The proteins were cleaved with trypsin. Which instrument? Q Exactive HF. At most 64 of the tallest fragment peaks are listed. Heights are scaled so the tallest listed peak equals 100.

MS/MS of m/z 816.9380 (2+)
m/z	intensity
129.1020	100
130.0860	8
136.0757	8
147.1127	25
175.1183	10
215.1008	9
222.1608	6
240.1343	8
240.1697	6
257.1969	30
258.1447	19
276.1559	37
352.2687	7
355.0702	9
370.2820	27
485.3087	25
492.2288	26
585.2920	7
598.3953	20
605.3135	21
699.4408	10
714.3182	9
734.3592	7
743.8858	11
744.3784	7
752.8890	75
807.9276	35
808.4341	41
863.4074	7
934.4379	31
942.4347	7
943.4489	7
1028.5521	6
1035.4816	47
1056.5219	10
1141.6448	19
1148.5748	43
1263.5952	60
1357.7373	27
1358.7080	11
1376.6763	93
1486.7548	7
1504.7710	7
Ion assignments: 147.1127 [y1], 276.1559 [y2], 492.2288 [y4], 605.3135 [y5], 734.3592 [y6], 863.4074 [y7], 934.4379 [y8], 1035.4816 [y9], 1148.5748 [y10], 1263.5952 [y11], 1376.6763 [y12], 1504.7710 [y13], 752.8890 [y13++], 257.1969 [b2], 370.2820 [b3], 485.3087 [b4], 598.3953 [b5], 699.4408 [b6], 1028.5521 [b9], 1141.6448 [b10], 1357.7373 [b12], 1486.7548 [b13], 743.8858 [b13++], 129.1020 [y1-H2O], 130.0860 [y1-NH3], 258.1447 [y2-H2O], 744.3784 [y13-NH3++], 240.1697 [b2-NH3], 352.2687 [b3-H2O], 807.9276 [precursor-H2O++], 808.4341 [precursor-NH3++]
Match: KKLDLTAEELSEEK
Probability: 99%
PTMs: none
Elemental formula: C70H121N17O27
Calculated monoisotopic mass: 1631.8618 Da
Error: -0.2 ppm
Bond coverage: 12 of 13
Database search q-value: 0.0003
Residues the ladder does not order: S11-E12